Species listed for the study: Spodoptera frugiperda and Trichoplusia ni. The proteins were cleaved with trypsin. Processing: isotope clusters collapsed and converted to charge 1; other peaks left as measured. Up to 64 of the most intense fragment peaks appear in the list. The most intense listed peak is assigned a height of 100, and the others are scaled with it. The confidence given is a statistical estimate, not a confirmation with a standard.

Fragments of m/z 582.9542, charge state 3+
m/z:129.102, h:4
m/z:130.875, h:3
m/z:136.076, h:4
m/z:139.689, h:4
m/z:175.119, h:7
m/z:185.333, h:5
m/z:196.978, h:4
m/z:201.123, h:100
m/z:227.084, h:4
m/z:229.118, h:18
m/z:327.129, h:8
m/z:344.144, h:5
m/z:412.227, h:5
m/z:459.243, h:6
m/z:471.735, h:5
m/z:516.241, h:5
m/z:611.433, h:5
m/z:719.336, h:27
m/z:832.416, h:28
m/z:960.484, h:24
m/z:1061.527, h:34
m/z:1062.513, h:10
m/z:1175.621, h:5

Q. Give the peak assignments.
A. y1 +R at 175.119, y3 +FH at 459.243, y5 +EM at 719.336, y6 +I at 832.416, y7 +Q at 960.484, y8 +T at 1061.527, b2 +DL at 229.118, b3 +D at 344.144, y7-H2O++ at 471.735, a2 at 201.123

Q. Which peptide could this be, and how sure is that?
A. DLDAGTLTQIEMFHR
How sure: 99%
Close rivals: none found

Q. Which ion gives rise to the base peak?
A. Identity of m/z 201.123: a2 - the first 2 residues (DL), charge 1+, minus CO.

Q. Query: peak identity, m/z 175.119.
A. The peak at m/z 175.119 is assigned to y1, which represents the last residue (R), charge 1+.